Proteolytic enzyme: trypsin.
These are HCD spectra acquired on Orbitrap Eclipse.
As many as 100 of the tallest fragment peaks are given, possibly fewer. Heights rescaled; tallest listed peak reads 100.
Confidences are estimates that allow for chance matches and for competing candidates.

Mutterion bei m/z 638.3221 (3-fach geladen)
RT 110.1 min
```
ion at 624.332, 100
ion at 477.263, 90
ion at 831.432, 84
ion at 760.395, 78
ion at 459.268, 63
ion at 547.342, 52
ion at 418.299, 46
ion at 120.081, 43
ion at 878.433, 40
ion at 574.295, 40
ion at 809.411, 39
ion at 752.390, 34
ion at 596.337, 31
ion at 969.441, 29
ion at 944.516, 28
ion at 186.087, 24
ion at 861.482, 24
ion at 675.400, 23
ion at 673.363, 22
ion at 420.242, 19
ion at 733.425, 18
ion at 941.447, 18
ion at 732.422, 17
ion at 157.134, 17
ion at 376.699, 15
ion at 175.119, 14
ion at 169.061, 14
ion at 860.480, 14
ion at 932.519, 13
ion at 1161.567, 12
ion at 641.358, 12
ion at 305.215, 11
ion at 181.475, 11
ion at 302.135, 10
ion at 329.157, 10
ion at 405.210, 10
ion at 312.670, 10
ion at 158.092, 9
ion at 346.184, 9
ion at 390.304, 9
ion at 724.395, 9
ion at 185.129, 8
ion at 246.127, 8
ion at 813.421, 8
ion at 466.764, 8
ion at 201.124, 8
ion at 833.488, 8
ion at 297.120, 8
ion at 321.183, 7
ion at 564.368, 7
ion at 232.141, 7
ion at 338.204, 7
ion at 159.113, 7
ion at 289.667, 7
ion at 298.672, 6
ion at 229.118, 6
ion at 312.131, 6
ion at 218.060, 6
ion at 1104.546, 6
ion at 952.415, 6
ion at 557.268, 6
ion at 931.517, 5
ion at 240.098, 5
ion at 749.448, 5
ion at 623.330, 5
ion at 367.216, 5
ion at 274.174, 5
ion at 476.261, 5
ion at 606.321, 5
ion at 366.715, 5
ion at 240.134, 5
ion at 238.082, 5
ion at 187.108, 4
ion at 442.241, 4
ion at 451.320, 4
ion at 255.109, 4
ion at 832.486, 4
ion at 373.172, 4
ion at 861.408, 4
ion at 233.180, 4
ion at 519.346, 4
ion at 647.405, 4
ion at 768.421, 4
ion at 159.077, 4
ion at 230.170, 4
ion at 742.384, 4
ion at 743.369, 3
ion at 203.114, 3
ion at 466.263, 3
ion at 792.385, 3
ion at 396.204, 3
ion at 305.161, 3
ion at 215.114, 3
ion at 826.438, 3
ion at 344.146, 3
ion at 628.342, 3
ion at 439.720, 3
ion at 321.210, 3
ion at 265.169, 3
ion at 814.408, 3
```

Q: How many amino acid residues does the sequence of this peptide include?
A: 15 amino acid residues.

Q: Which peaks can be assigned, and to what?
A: 175.119 = y1 +R, 232.141 = y2 +G, 346.184 = y3 +N, 459.268 = y4 +L, 574.295 = y5 +D, 673.363 = y6 +V, 760.395 = y7 +S, 831.432 = y8 +A, 944.516 = y9 +L, 1104.546 = y10 +C[+57.0215], 1161.567 = y11 +G, 420.242 = b1 +[+304.2071]-D, 477.263 = b2 +G, 624.332 = b3 +F, 752.390 = b4 +Q, 809.411 = b5 +G, 969.441 = b6 +C[+57.0215], 158.092 = y1-NH3, 215.114 = y2-NH3, 329.157 = y3-NH3, 442.241 = y4-NH3, 557.268 = y5-NH3, 742.384 = y7-H2O, 743.369 = y7-NH3, 813.421 = y8-H2O, 814.408 = y8-NH3, 606.321 = b3-H2O, 792.385 = b5-NH3, 952.415 = b6-NH3, 596.337 = a3, 724.395 = a4, 941.447 = a6, 157.134 = internal LA-CO, 159.077 = internal AS, 159.113 = internal SV-CO, 185.129 = internal LA, 186.087 = internal QG, 187.108 = internal SV, 201.124 = internal DL-CO, 218.060 = internal GC[+57.0215], 229.118 = internal DL, 302.135 = internal SVD, 373.172 = internal ASVD, 120.081 = immonium F, 305.215 = tag ion

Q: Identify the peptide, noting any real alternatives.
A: [+304.2071]-DGFQGC[+57.0215]LASVDLNGR
Chance of being right: 99%
Alternatives: none

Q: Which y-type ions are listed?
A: y1, y2, y3, y4, y5, y6, y7, y8, y9, y10 and y11.

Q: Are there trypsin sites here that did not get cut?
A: No missed sites.

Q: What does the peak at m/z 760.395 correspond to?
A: Peak m/z 760.395 -> y7: the last 7 residues (SVDLNGR), charge 1+.